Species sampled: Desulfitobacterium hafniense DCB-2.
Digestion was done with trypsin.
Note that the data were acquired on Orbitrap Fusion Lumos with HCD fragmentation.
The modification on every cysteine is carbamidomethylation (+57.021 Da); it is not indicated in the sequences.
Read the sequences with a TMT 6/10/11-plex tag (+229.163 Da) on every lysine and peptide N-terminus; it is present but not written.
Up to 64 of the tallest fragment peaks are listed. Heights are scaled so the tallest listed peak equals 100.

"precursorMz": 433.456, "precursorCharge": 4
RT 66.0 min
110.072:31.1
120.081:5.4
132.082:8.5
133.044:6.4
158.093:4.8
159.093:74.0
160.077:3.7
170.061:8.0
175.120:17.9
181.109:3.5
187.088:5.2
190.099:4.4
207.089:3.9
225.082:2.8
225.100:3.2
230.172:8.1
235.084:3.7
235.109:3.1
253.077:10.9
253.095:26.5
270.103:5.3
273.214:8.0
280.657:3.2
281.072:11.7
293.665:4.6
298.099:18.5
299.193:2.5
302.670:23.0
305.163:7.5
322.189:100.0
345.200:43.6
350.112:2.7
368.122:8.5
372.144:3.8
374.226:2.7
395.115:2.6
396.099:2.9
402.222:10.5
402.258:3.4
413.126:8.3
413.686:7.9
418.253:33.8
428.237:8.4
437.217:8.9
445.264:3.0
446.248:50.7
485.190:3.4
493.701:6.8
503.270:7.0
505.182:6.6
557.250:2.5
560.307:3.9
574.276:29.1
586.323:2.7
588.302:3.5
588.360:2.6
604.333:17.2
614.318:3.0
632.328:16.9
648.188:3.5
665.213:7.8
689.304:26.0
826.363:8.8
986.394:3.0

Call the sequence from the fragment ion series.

The precursor at m/z 433.456 with charge 4+ has a neutral mass of 1729.795 Da.

Start at 19.018 (water plus a proton) and follow the y series from the C-terminus:
y1 175.120: +156.102 = R
y2 322.189: +147.069 = F
y3 437.217: +115.028 = D
y4 574.276: +137.059 = H
y5 689.304: +115.028 = D
y6 826.363: +137.059 = H
y7 986.394: +160.031 = C(+57.02)
MH+ - last y ion: 744.41 = a gap (residues unknown)

We read the b series from the N-terminus, starting from a proton (1.007):
b1 345.200: +344.193 = D with the terminal +229.16
b2 446.248: +101.048 = T
b3 632.328: +186.080 = W

The complement of y 986.394 lies 113.09 from b 632.328: L/I

Result: DTWICHDHDFR, 1729.783 Da (calculated). The masses do not tell L from I, so that choice is not read from the ladders.

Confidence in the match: 99%
Assigned peaks:
110.072	immonium H
120.081	immonium F
133.044	immonium C(cam)
158.093	y1-NH3
159.093	immonium W
175.120	y1
225.100	int(HD-CO)
230.172	tag ion
253.095	int(HD)
270.103	int(CH-CO)
298.099	int(CH)
305.163	y2-NH3
322.189	y2
345.200	b1
368.122	int(DHD)
413.126	int(CHD)
413.686	y6++
418.253	a2
428.237	b2-H2O
437.217	y3
446.248	b2
485.190	y7-NH3++
493.701	y7++
505.182	int(HDHD)
557.250	y4-NH3
574.276	y4
604.333	a3
614.318	b3-H2O
632.328	b3
689.304	y5
826.363	y6
986.394	y7